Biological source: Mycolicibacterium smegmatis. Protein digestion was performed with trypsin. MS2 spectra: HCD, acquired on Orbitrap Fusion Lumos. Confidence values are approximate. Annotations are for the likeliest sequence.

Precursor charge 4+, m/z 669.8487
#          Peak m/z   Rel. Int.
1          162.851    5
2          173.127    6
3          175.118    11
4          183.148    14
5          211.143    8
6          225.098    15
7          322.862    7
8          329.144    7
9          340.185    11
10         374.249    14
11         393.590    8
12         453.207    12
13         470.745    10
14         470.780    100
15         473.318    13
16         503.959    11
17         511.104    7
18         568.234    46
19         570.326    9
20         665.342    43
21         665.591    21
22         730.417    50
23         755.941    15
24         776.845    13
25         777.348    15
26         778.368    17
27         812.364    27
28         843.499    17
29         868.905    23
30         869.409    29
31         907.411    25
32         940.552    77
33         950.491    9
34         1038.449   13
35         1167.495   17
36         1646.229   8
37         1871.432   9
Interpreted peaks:
| m/z | ion |
|---|---|
| 175.118 | y1 |
| 183.148 | int PI-CO |
| 211.143 | int PI |
| 225.098 | b2 |
| 329.144 | int AADA |
| 340.185 | int PIE |
| 374.249 | y3 |
| 453.207 | b4 |
| 470.780 | y8++ |
| 473.318 | y4 |
| 503.959 | y14+++ |
| 568.234 | b5 |
| 665.342 | prec-H2O++++ |
| 665.591 | prec-NH3++++ |
| 730.417 | y6 |
| 776.845 | b14++ |
| 777.348 | b14++ 13C |
| 778.368 | b7 |
| 812.364 | b15++ |
| 843.499 | y7 |
| 868.905 | b16++ |
| 869.409 | b16++ 13C |
| 907.411 | b8 |
| 940.552 | y8 |
| 1038.449 | b9 |
| 1167.495 | b10 |
Shortlist:
#1 HSIDDPIEMEKAADALPIEQVAKR (confidence 99%)
Modified residues: none
Formula: C115H190N32O39S
Theoretical neutral mass: 2675.3589 Da
Precursor error: +2.5 ppm
Backbone bonds with an ion: 15 of 23
From protein: F420-dependent glucose-6-phosphate dehydrogenase (fgd, A0QQJ4)